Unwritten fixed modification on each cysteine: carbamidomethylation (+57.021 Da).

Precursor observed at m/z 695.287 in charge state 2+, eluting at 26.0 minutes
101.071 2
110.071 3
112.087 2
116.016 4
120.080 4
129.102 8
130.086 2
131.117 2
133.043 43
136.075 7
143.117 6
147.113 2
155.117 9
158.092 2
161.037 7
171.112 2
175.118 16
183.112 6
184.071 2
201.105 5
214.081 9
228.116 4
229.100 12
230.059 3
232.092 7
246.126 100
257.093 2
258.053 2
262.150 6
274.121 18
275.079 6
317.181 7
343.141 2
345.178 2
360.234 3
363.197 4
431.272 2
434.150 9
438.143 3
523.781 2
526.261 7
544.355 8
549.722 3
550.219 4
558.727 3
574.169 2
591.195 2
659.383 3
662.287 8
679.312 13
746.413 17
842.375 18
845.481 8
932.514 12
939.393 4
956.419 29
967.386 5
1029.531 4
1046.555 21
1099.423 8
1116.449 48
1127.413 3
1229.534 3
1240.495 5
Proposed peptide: CLCNYH(ox)YTSR (90%)
Formula: C57H84N18O19S2
Intensity explained: 64%
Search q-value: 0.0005
Protein match: Iron starvation induced protein (ISIP2B, B7G9B1)
Protein positions: 147-156
Measured neutral mass: 1388.559 Da
What each peak is: 175.118 is y1 +R; 262.150 is y2 +S; 363.197 is y3 +T; 526.261 is y4 +Y; 679.312 is y5 +H(ox); 842.375 is y6 +Y; 956.419 is y7 +N; 1116.449 is y8 +C; 558.727 is y8++; 1229.534 is y9 +L; 274.121 is b2 +CL; 434.150 is b3 +C; 158.092 is y1-NH3; 662.287 is y5-NH3; 939.393 is y7-NH3; 1099.423 is y8-NH3; 549.722 is y8-H2O++; 550.219 is y8-NH3++; 133.043 is a1; 246.126 is a2; 275.079 is int(CN); 438.143 is int(CNY); 591.195 is int(CNYH(ox)); 110.071 is immonium H; 112.087 is immonium R-NH3; 136.075 is immonium Y

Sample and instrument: Material from Phaeodactylum tricornutum was analysed. Experimental condition: material: cells. Proteins were proteolysed with trypsin. Measurements were performed with Q Exactive Plus as the instrument.